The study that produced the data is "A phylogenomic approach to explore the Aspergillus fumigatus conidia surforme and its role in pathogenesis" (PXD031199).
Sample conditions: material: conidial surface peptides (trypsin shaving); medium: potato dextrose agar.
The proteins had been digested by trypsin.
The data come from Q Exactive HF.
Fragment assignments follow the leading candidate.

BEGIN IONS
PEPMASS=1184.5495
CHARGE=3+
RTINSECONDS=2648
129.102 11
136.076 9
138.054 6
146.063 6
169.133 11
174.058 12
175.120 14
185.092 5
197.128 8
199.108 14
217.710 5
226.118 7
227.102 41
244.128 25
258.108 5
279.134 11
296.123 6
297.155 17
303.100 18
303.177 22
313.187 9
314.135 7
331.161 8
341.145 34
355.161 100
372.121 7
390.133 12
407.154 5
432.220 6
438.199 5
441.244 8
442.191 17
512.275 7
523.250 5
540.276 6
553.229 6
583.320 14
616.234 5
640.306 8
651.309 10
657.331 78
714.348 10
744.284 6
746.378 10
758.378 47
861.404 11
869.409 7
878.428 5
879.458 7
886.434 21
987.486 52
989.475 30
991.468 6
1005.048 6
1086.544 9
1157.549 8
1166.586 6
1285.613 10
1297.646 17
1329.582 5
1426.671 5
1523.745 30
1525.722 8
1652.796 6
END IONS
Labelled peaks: 355.161: PEQ internal, 657.331: y5, 987.486: y8, 758.378: y6, 227.102: PE internal, 341.145: DQP internal, 1523.745: y13, 303.177: y2, 886.434: y7, 303.100: b2, 1297.646: y11, 442.191: SPEQ internal, 297.155: QPA internal, 583.320: PSKQAA internal, 199.108: TP internal, 175.120: y1, 390.133: b3, 174.058: b1, 169.133: PV-CO internal, 651.309: PEQPAQ internal, 136.076: imm. Y, 313.187: PSK internal, 1086.544: y9, 441.244: QPSK internal, 197.128: PV internal, 331.161: TQT internal, 640.306: y5-NH3, 226.118: QP internal, 869.409: y7-NH3, 372.121: b3-H2O, 314.135: ESP internal, 1166.586: y10-NH3, 296.123: ESP-H2O internal, 744.284: b6, 432.220: y3, 146.063: a1, 438.199: PENP internal, 185.092: SP internal, 523.250: PEQPA internal, 616.234: b5, 407.154: YDQ internal, 258.108: EQ internal
Match: [Acetyl]-MESPEQPAQPSKQAAYDQPENPVTQTPQEQR
Est. probability: 99%
Alternative assignments: -
Mods: acetylation on the N-terminus | Elemental formula: C149H231N43O56S | Theoretical neutral mass: 3550.6271 Da | Backbone bonds with an ion: 15 of 30 | Neutral mass: 3550.627 Da